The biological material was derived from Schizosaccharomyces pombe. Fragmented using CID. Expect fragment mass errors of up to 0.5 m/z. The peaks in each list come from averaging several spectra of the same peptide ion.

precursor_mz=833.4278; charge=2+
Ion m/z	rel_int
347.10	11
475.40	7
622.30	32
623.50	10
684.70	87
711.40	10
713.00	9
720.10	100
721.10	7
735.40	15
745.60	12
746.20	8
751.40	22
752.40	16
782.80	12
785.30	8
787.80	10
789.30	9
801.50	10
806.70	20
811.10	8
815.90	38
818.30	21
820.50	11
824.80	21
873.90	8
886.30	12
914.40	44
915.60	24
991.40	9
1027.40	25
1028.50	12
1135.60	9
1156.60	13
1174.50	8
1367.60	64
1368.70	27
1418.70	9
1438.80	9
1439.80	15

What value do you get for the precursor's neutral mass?
1664.841 Da; that is (m/z − 1.00728) times 2.

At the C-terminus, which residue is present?
It is lysine (K).

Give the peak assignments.
y3 (347.10) | y4 (475.40) | y5 (622.30) | y11^2 (684.70) | y12^2 (720.10) | b7-17 (735.40) | y6 (751.40) | y7 (914.40) | y7+i (915.60) | y8 or b9-17 (1027.40) | y9 (1156.60) | b10-17 (1174.50) | y11 (1367.60) | y11+i (1368.70) | b12 (1418.70) | y12 (1438.80)

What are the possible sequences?
1) LNAPNELYEFQVTK, high, 99%

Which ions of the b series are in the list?
b12.

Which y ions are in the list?
y3, y4, y5, y6, y7, y9, y11 and y12.

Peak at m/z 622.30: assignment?
That's y5 at m/z 622.30, in other words the last 5 residues (FQVTK), charge 1+.